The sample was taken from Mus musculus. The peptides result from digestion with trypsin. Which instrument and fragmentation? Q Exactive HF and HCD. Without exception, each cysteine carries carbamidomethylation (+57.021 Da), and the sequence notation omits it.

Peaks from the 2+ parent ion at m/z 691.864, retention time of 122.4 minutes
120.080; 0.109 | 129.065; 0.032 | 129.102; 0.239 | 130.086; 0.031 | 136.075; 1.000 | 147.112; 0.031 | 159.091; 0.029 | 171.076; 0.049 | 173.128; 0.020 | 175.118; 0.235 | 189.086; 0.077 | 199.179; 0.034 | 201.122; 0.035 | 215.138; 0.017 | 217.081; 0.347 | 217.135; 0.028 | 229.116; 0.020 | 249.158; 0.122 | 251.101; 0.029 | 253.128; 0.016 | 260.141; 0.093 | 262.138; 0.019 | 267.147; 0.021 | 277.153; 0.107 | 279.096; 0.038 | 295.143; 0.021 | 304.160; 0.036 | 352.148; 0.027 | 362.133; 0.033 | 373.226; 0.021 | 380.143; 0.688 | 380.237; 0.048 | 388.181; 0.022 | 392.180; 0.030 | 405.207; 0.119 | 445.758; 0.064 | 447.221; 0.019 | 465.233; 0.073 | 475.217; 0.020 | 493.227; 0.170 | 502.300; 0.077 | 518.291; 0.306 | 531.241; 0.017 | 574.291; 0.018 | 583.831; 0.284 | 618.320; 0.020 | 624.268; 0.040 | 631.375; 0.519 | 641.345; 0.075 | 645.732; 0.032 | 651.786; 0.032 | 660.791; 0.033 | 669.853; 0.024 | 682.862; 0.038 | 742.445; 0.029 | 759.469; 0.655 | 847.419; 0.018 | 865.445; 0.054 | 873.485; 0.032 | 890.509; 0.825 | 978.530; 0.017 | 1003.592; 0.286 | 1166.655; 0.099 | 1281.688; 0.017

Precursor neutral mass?
1381.713 Da, which is the difference m/z − 1.00728 multiplied by 2.

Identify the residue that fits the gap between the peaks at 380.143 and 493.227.
With a residue mass of 113.084, leucine or isoleucine (L/I) matches the gap of 113.084.

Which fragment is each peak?
175.12 [y(1) +R], 304.16 [y(2) +E], 405.21 [y(3) +T], 518.29 [y(4) +L], 631.38 [y(5) +I], 759.47 [y(6) +K], 380.24 [y(6)²⁺], 890.51 [y(7) +M], 445.76 [y(7)²⁺], 1003.59 [y(8) +L], 502.30 [y(8)²⁺], 1166.66 [y(9) +Y], 583.83 [y(9)²⁺], 1281.69 [y(10) +D], 641.35 [y(10)²⁺], 217.08 [b(2) +TD], 380.14 [b(3) +Y], 493.23 [b(4) +L], 624.27 [b(5) +M], 865.45 [b(7) +KI], 978.53 [b(8) +L], 388.18 [y(3)-NH3], 742.45 [y(6)-NH3], 873.49 [y(7)-NH3], 362.13 [b(3)-H2O], 475.22 [b(4)-H2O], 189.09 [a(2)], 352.15 [a(3)], 465.23 [a(4)], 682.86 [prec-H2O²⁺], 215.14 [int. LT], 249.16 [int. YL-CO], 251.10 [int. DY-CO], 260.14 [int. MK], 277.15 [int. YL], 279.10 [int. DY], 373.23 [int. LMK], 392.18 [int. DYL], 136.08 [immonium Y]

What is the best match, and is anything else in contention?
TDYLMKILTER
Probability: 99%

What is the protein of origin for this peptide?
Actin, cytoplasmic 2 (Actg1, P63260), residues 186 to 196 (not unique: other genes encoding it, 7).

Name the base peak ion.
m/z 136.075: immonium Y, the immonium ion of tyrosine.

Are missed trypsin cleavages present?
Yes, 1: after K6.

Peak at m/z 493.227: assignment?
m/z 493.227 corresponds to b(4), i.e. the first 4 residues (TDYL), charge 1+.